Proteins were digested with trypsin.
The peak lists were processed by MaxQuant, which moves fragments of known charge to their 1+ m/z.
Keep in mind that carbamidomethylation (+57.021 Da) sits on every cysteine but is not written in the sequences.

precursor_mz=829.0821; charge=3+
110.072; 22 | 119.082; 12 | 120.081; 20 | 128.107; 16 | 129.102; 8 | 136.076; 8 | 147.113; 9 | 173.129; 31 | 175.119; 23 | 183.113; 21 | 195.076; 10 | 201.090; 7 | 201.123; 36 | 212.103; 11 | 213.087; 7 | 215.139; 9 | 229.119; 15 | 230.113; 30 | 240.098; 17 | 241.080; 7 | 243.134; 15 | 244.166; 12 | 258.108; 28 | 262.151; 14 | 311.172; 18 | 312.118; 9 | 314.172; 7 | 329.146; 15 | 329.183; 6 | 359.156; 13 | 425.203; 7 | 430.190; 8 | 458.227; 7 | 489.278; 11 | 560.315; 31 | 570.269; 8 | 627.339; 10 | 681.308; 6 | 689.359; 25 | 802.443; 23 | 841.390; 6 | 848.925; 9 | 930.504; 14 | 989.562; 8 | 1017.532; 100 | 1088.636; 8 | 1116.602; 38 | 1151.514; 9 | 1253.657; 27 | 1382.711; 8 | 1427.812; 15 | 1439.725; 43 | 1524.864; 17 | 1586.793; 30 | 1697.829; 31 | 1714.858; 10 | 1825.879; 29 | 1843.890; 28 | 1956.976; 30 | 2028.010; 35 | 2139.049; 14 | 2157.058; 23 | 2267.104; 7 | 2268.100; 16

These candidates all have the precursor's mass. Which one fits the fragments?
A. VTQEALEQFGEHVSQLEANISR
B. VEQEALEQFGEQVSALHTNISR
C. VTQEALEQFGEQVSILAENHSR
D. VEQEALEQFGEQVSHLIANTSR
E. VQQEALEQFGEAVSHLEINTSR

Result: A, VTQEALEQFGEHVSQLEANISR. Matched b and y ions: 22 for A, 4 for B, 15 for C, 3 for D and 2 for E.

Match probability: 99%
Annotation:
m/z 1017.53: y9
m/z 1439.73: y13
m/z 1116.60: y10
m/z 201.12: b2
m/z 2028.01: y18
m/z 560.32: y5
m/z 173.13: a2
m/z 1697.83: y15-NH3
m/z 230.11: internal TQ
m/z 1586.79: y14
m/z 1956.98: y17
m/z 1825.88: y16-H2O
m/z 1843.89: y16
m/z 258.11: internal QE
m/z 1253.66: y11
m/z 689.36: y6
m/z 2157.06: y19
m/z 802.44: y7
m/z 175.12: y1
m/z 110.07: imm. H
m/z 183.11: b2-H2O
m/z 120.08: imm. F
m/z 311.17: b3-H2O
m/z 240.10: internal QE-H2O
m/z 2268.10: y20-NH3
m/z 243.13: internal LE
m/z 329.15: internal QEA
m/z 262.15: y2
m/z 930.50: y8
m/z 2139.05: y19-H2O
m/z 359.16: internal TQE
m/z 489.28: y4
m/z 212.10: internal TQ-H2O
m/z 1714.86: y15
m/z 627.34: y11++
m/z 215.14: internal LE-CO
m/z 848.93: y15-H2O++
m/z 430.19: internal TQEA
m/z 1382.71: y12
m/z 314.17: internal EAL
m/z 2267.10: y20-H2O
m/z 458.23: b4
m/z 329.18: b3